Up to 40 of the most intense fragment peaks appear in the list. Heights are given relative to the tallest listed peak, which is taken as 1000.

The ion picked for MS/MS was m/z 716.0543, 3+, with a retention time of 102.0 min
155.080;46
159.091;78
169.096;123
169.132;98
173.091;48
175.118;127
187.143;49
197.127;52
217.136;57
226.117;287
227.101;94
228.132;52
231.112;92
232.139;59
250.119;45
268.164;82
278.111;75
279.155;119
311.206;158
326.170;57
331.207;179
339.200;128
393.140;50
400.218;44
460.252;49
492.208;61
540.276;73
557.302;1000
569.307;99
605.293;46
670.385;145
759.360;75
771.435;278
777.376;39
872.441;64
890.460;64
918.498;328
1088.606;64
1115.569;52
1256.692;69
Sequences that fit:
  ATINYDVIPAGIFTIPEVGR (almost certain, 99%)
Mods: none; Monoisotopic mass: 2145.1470 Da; Bonds covered: 14 of 19; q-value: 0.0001; Taxon: Nitrospira moscoviensis; Order taken from the database: A1-T2, I3-N4, Y5-V7, P9-A10
Labelled peaks: 175.118: y1, 232.139: y2, 331.207: y3, 460.252: y4, 557.302: y5, 279.155: y5^2+, 670.385: y6, 771.435: y7, 918.498: y8, 1088.606: y10, 1256.692: y12, 173.091: b2, 400.218: b4, 777.376: b7, 890.460: b8, 1115.569: b11, 540.276: y5-NH3, 155.080: b2-H2O, 268.164: b3-H2O, 759.360: b7-H2O, 872.441: b8-H2O, 169.096: internal PA, 226.117: internal PAG, 227.101: internal PE, 228.132: internal IN, 250.119: internal NY-CO, 278.111: internal NY, 326.170: internal PEV, 339.200: internal IPAG, 393.140: internal NYD, 492.208: internal NYDV

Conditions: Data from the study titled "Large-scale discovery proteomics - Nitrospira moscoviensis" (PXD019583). The sample was prepared from Nitrospira moscoviensis. Sample details: run type: fraction series; strain: M-1; genome: NZ_CP011801.1; material: cells; medium: NOB mineral salts medium with nitrite; setting: membrane bioreactor, steady state; extract: soluble protein fraction, high pH reversed-phase fractionated; fraction: high pH fraction 7. The protease used was trypsin. Measured on Q Exactive.